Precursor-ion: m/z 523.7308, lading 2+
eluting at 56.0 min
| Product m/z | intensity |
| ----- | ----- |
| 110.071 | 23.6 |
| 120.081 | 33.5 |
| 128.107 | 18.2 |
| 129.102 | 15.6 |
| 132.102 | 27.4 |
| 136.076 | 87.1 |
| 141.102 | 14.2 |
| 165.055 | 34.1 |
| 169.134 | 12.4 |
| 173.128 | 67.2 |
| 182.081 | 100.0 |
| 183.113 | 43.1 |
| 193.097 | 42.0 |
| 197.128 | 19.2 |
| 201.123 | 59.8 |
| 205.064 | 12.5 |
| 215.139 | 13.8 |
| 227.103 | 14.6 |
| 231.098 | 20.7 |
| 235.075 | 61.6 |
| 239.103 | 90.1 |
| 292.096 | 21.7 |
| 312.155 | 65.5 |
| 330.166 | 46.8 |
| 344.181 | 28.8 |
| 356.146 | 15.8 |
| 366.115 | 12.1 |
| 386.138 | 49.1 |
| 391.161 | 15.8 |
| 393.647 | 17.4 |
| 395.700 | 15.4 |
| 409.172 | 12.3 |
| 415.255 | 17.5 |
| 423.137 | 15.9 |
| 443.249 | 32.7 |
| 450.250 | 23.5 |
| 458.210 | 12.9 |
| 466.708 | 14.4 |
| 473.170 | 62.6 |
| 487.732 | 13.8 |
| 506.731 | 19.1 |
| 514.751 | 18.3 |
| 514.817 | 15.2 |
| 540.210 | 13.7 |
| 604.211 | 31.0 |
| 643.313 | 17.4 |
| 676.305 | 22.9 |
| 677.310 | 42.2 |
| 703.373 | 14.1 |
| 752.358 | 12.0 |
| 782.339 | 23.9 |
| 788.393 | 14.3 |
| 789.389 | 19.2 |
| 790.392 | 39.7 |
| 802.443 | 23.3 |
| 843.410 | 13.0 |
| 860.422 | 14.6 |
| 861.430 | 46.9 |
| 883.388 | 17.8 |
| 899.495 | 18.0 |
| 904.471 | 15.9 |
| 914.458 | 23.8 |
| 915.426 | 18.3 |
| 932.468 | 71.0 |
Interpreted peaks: y1 at 182.081, y2 at 239.103, immonium Y at 136.076, a2 at 173.128, b3-18 at 312.155, y4 at 473.170, int. SM[Oxidation] at 235.075, b2 at 201.123, y3 at 386.138, b3 at 330.166, b2-18 at 183.113, b4 at 443.249, y5 at 604.211, int. TEI at 344.181, y7-64 at 782.339, int. SM[Oxidation]G at 292.096, int. TE at 231.098, y8-64 at 883.388, a4 at 415.255, b6-18 at 643.313, int. MSM[Oxidation]G at 423.137, y5-64 at 540.210, int. M[Oxidation]G at 205.064, y4-64 at 409.172, int. MSM[Oxidation] at 366.115
Top candidate: VTEIMSM[Oxidation]GY, 95%
Mods: oxidation on M7 | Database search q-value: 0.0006 | Source protein: UV excision repair protein RAD23 homolog B (RAD23B, P54727) | Position in protein: 194-202 | Taxon: Homo sapiens | Measured neutral mass: 1045.447 Da | Order not fixed by the main ion series: V1-T2

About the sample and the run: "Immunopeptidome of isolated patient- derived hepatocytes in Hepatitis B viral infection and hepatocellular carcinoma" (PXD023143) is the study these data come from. Species sampled: Homo sapiens. The sample: extract: HLA-I bound peptides (immunoprecipitation). Sample preparation did not include digestion with a protease. Instrument: Orbitrap Fusion Lumos, HCD.